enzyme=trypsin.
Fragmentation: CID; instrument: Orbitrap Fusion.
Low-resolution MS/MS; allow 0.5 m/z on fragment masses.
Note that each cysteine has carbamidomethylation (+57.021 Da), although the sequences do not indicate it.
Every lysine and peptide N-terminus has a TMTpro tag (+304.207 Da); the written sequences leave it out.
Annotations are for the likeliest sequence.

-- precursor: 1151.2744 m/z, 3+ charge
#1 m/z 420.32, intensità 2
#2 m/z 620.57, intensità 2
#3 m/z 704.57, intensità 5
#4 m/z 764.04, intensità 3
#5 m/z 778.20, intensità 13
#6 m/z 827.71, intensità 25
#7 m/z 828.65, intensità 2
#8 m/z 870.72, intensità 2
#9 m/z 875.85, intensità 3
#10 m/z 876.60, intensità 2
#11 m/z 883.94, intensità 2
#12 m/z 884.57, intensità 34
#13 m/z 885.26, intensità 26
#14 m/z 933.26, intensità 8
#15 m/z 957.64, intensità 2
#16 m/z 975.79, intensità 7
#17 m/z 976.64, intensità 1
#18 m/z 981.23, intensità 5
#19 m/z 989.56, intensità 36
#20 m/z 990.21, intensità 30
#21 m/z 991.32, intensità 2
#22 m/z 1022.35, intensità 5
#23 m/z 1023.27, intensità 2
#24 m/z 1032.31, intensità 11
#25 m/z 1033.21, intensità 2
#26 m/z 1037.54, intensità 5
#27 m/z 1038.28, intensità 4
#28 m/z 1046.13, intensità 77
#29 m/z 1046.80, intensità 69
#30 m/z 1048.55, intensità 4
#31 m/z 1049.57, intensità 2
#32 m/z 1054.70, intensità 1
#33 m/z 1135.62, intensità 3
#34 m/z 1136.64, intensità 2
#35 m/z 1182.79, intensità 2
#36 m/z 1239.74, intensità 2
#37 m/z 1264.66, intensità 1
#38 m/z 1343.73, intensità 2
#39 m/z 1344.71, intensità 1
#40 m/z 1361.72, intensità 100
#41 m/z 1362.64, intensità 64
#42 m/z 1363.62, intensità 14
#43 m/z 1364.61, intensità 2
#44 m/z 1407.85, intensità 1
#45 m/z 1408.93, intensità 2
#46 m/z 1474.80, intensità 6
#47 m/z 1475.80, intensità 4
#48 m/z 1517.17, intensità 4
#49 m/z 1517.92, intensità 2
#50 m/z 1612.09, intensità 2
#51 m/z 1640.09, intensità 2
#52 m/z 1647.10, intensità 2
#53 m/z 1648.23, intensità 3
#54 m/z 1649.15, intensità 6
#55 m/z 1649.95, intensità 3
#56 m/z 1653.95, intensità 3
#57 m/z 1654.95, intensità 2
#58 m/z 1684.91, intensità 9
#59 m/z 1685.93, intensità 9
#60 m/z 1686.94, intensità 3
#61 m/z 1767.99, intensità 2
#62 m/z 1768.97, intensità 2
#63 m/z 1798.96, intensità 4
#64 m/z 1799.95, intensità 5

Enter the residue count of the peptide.
Length: 25 residues.

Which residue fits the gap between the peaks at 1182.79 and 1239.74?
With a residue mass of 57.02, glycine (G) matches the gap of 56.95.

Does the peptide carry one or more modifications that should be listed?
None to report.

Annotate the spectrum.
b1 at 420.32; b8(2+) at 704.57; b9(2+) at 778.20; b10(2+) at 827.71; b11(2+) at 884.57; b12(2+) at 933.26; b13(2+) at 989.56; b14(2+) at 1046.13; y8 at 1048.55; y8+i at 1049.57; b5 at 1182.79; b6 at 1239.74; y10 at 1264.66; y11 at 1361.72; y11+i at 1362.64; b8 at 1407.85; y12 at 1474.80; y12+i at 1475.80; y24(2+) at 1517.17; b10 at 1653.95; b10+i at 1654.95; y14 at 1684.91; y14+i at 1685.93; b11 at 1767.99; b11+i at 1768.97; y15 at 1798.96; y15+i at 1799.95

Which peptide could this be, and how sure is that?
DSENKGPAFVNPLIPESPEEEELFR
Confidence in the match: 99%

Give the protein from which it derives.
Acyl-coenzyme A thioesterase 9, mitochondrial (ACOT9, Q9Y305), residues 207 to 231.

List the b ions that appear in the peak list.
b1, b5, b6, b8, b9, b10, b11, b12, b13 and b14.

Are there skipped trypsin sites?
The count is 1, after K5.